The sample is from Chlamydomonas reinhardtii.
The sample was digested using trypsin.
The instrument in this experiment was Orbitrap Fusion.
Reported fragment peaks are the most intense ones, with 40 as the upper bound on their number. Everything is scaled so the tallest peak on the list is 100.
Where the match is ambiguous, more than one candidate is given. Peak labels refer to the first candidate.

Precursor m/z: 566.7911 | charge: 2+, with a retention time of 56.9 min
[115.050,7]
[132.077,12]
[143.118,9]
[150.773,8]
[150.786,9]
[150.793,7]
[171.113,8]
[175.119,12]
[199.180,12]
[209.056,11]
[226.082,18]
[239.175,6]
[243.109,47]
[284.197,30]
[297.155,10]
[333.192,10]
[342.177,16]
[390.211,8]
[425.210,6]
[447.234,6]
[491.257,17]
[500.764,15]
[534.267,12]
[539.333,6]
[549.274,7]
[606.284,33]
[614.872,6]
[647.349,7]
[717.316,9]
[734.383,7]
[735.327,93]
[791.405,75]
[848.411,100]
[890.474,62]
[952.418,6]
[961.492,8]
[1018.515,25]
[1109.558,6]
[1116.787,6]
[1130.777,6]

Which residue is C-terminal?
It is lysine (K).

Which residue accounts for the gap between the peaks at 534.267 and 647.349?
The gap equals 113.082 and corresponds to leucine or isoleucine (L/I), which has a residue mass of 113.084.

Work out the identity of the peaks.
| m/z | ion |
|---|---|
| 333.19 | y_2 +WK |
| 390.21 | y_3 +G |
| 447.23 | y_4 +G |
| 534.27 | y_5 +S |
| 647.35 | y_6 +L |
| 734.38 | y_7 +S |
| 791.41 | y_8 +G |
| 890.47 | y_9 +V |
| 243.11 | b_2 +NQ |
| 342.18 | b_3 +V |
| 500.76 | y_10-18^2 |
| 226.08 | b_2-17 |
| 115.05 | GG internal |

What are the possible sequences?
NQVGSLSGGWK
Probability: 99%
Runners-up: none close

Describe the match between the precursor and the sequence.
Calculation gives m/z 566.7909, hence an error of +0.3 ppm.

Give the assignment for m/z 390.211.
That's y_3 at m/z 390.211, in other words the last 3 residues (GWK), charge 1+.

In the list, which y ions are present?
y2, y3, y4, y5, y6, y7, y8 and y9.